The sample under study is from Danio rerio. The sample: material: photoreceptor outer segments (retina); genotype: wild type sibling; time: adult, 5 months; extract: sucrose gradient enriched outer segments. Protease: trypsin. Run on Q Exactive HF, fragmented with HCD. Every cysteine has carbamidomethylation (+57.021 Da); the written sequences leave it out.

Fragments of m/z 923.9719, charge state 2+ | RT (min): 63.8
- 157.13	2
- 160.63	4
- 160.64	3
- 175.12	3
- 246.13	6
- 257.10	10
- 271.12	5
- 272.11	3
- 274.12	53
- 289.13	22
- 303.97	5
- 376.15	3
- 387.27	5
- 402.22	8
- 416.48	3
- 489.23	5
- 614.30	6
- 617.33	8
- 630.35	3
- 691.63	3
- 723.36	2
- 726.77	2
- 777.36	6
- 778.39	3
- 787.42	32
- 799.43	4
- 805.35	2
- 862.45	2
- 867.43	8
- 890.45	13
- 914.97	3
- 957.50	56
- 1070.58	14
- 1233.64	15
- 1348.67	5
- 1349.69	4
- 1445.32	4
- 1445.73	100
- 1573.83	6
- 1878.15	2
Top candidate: ICKPDYLPTEQDVLR (high, 99%)
PTMs: only the fixed ones; Molecular formula: C81H131N21O26S; Share of listed intensity explained: 86%; Backbone bonds with an ion: 10 of 14; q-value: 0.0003; Protein match: Guanine nucleotide-binding protein G(T) subunit alpha-2 isoform X1 (gnat2, A0AC58G638); Location: 162-176; Residues the ladder does not order: P8-E10, Q11-D12, V13-L14
Peak identities: {"175.12": "y1", "387.27": "y3", "630.35": "y5", "957.50": "y8", "1070.58": "y9", "1233.64": "y10", "617.33": "y10 2+", "1348.67": "y11", "1445.73": "y12", "723.36": "y12 2+", "1573.83": "y13", "787.42": "y13 2+", "867.43": "y14 2+", "274.12": "b2", "402.22": "b3", "614.30": "b5", "777.36": "b6", "890.45": "b7", "246.13": "a2", "862.45": "a7", "914.97": "precursor-H2O 2+", "289.13": "internal CK", "376.15": "internal PDY", "489.23": "internal PDYL"}